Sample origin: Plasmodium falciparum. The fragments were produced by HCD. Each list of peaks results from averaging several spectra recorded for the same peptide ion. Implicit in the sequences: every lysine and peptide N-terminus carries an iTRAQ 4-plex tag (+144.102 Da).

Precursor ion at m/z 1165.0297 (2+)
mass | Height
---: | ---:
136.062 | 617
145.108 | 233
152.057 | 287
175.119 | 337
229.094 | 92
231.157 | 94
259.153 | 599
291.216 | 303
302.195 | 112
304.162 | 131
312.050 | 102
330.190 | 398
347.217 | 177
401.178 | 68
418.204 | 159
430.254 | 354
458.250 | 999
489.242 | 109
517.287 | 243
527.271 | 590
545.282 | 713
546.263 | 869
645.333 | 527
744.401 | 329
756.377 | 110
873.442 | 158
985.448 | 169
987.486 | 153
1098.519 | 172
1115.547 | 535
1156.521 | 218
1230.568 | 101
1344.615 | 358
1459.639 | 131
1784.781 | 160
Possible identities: {"NAQSPNNDNDQNEVVGANER": "99%"}
Mods: only the fixed ones
Matched intensity: 86%
Bonds covered: 18 of 19
Labelled peaks: 175.119 = y1, 304.162 = y2, 418.204 = y3, 489.242 = y4, 546.263 = y5, 645.333 = y6, 744.401 = y7, 873.442 = y8, 987.486 = y9, 1115.547 = y10, 1230.568 = y11, 1344.615 = y12, 1459.639 = y13, 1784.781 = y16, 259.153 = b1, 330.190 = b2, 458.250 = b3, 545.282 = b4, 756.377 = b6, 985.448 = b8, 401.178 = y3-17, 1098.519 = y10-17, 527.271 = b4-18, 231.157 = a1, 302.195 = a2, 430.254 = a3, 517.287 = a4, 1156.521 = precursor-17^2+, 229.094 = int NN, 145.108 = tag ion